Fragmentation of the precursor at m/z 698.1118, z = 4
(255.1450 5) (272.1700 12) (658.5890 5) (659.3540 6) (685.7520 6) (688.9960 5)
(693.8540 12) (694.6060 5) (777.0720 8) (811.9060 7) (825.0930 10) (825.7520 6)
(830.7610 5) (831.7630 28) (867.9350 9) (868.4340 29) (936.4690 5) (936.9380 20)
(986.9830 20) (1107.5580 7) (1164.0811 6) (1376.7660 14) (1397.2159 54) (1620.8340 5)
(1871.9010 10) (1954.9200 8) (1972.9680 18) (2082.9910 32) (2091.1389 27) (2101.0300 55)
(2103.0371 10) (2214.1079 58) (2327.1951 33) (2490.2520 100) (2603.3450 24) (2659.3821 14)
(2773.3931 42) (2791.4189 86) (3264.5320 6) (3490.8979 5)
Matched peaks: y11 (1376.7660) | y13 (1620.8340) | y14²⁺ (867.9350) | y15 (1871.9010) | y15²⁺ (936.4690) | y16 (1972.9680) | y16²⁺ (986.9830) | y17 (2101.0300) | y18 (2214.1079) | y18²⁺ (1107.5580) | y19 (2327.1951) | y20 (2490.2520) | y20³⁺ (830.7610) | y21 (2603.3450) | a2 (272.1700) | prec-NH3⁴⁺ (693.8540)
ID: WIYLIQTHNEDVLEYKRRNGLE
How sure: 90%
Formula: C126H193N35O37
Calculated monoisotopic mass: 2788.4297 Da
Bond coverage: 10 of 21
Source protein: NADH dehydrogenase [ubiquinone] 1 subunit C1, mitochondrial (Ndufc1, Q9CQY9)
Residues: 55-76
Taxon: Mus musculus

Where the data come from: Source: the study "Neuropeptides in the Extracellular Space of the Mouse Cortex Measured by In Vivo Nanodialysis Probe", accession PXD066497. Sampled organism(s): Mus musculus. Digestion: none; peptides measured without protease treatment. The data come from timsTOF Pro.